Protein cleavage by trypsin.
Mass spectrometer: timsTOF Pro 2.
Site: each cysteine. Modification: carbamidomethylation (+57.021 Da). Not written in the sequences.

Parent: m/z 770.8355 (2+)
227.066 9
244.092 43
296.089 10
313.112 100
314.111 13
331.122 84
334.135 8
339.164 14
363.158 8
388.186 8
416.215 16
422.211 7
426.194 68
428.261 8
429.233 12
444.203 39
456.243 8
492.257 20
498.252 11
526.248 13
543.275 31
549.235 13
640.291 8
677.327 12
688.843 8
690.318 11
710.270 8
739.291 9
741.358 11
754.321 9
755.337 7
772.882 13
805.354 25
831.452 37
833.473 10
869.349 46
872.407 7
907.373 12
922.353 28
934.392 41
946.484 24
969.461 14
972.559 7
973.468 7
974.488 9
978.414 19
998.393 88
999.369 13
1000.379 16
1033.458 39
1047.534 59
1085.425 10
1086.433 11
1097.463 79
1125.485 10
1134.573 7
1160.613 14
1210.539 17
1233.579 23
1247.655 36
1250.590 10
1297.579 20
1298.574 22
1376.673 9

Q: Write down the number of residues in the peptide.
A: The peptide has 13 residues.

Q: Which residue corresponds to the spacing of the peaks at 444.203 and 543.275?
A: The spacing of 99.072 matches valine (V), whose residue mass is 99.068.

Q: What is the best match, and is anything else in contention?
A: DQSLVEDM(+15.99)DAM(+15.99)VR - 0.99

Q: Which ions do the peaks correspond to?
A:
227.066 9 b2-NH3
244.092 43 b2
296.089 10 ?
313.112 100 b3-H2O
314.111 13 ?
331.122 84 b3
334.135 8 ?
339.164 14 ?
363.158 8 ?
388.186 8 ?
416.215 16 a4
422.211 7 ?
426.194 68 b4-H2O
428.261 8 y4-CH4SO
429.233 12 int SLVE
444.203 39 b4
456.243 8 ?
492.257 20 y4
498.252 11 ?
526.248 13 b5-NH3
543.275 31 b5
549.235 13 y9 2+
640.291 8 y11-H2O 2+
677.327 12 ?
688.843 8 ?
690.318 11 ?
710.270 8 ?
739.291 9 ?
741.358 11 ?
754.321 9 y6
755.337 7 ?
772.882 13 ?
805.354 25 y7-CH4SO
831.452 37 ?
833.473 10 ?
869.349 46 y7
872.407 7 ?
907.373 12 ?
922.353 28 ?
934.392 41 b8
946.484 24 ?
969.461 14 ?
972.559 7 ?
973.468 7 ?
974.488 9 ?
978.414 19 ?
998.393 88 y8
999.369 13 ?
1000.379 16 ?
1033.458 39 y9-CH4SO
1047.534 59 ?
1085.425 10 ?
1086.433 11 ?
1097.463 79 y9
1125.485 10 ?
1134.573 7 ?
1160.613 14 ?
1210.539 17 y10
1233.579 23 y11-CH4SO
1247.655 36 ?
1250.590 10 ?
1297.579 20 y11
1298.574 22 y11 iso1
1376.673 9 ?
Probable second peptide in the scan: YESLTDPSKLDSGK, 2+, precursor 770.38. Ions: 831.45 [y8], 946.48 [y9], 1047.53 [y10], 1134.57 [b10], 1160.61 [y11]